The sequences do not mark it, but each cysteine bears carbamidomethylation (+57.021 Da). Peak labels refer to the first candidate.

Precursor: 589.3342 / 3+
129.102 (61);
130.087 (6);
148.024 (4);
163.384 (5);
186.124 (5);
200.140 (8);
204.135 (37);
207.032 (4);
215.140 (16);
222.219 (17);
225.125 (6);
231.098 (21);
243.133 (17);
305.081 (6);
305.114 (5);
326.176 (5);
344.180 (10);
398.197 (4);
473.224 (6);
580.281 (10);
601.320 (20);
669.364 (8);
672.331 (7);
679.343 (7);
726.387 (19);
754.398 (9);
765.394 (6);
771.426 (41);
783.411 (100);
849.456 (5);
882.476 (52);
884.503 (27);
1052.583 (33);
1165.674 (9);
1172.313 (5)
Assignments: y8 783.411, y1-18 129.102, y9 882.476, b7 771.426, y2 204.135, y11 1052.583, b8 884.503, TE internal 231.098, b5 601.320, y7 726.387, EI internal 243.133, EI-28 internal 215.140, TEI internal 344.180, b7-17 754.398, y12 1165.674, y6 669.364, TEIE internal 473.224, y8-18 765.394, EI-18 internal 225.125, y1-17 130.087, y2-18 186.124, y4-18 398.197
Call: KTEIEIGIVGGPRPDGK [0.99]
Theoretical neutral mass: 1764.9734 Da; Explained intensity: 85%; Bonds covered: 8 of 16; Protein match: Proteasome alpha-type subunits domain-containing protein (SMACR_05500, A0A8S9A1W0); Order taken from the database: K1-E5, P12-D15, G16-K17

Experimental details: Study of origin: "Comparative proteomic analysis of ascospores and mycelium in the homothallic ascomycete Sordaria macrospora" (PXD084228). Sample: Sordaria macrospora. For digestion, trypsin was used. Acquisition: HCD on Q Exactive HF.